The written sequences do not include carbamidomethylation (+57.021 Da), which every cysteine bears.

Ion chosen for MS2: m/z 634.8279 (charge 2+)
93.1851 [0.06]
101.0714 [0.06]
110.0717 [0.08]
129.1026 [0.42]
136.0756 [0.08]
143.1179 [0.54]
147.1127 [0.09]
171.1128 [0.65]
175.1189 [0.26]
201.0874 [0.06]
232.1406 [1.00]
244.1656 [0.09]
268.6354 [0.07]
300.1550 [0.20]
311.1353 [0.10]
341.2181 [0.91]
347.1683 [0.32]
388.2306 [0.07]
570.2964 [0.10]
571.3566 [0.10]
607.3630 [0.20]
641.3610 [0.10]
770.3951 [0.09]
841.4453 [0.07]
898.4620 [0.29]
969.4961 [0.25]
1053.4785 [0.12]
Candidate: AVEAGAEATQPPK (prob. 0.99)
Modified residues: none
Calculated mass: 1267.6408 Da
Precursor error: +0.3 ppm
Intensity explained: 58%
Peak assignments:
93.1851 [0.06] (?)
101.0714 [0.06] (imm(Q))
110.0717 [0.08] (?)
129.1026 [0.42] (y1-H2O)
136.0756 [0.08] (?)
143.1179 [0.54] (a2)
147.1127 [0.09] (y1)
171.1128 [0.65] (b2)
175.1189 [0.26] (?)
201.0874 [0.06] (internal EA)
232.1406 [1.00] (?)
244.1656 [0.09] (y2)
268.6354 [0.07] (?)
300.1550 [0.20] (b3)
311.1353 [0.10] (?)
341.2181 [0.91] (y3)
347.1683 [0.32] (?)
388.2306 [0.07] (?)
570.2964 [0.10] (?)
571.3566 [0.10] (?)
607.3630 [0.20] (?)
641.3610 [0.10] (y6)
770.3951 [0.09] (?)
841.4453 [0.07] (y8)
898.4620 [0.29] (y9)
969.4961 [0.25] (y10)
1053.4785 [0.12] (?)

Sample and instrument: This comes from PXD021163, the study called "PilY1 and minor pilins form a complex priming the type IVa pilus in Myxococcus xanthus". Sample from Myxococcus xanthus DK 1622. Sample conditions: strain: DK1622 derivative. Digest: trypsin. Which instrument? Q Exactive.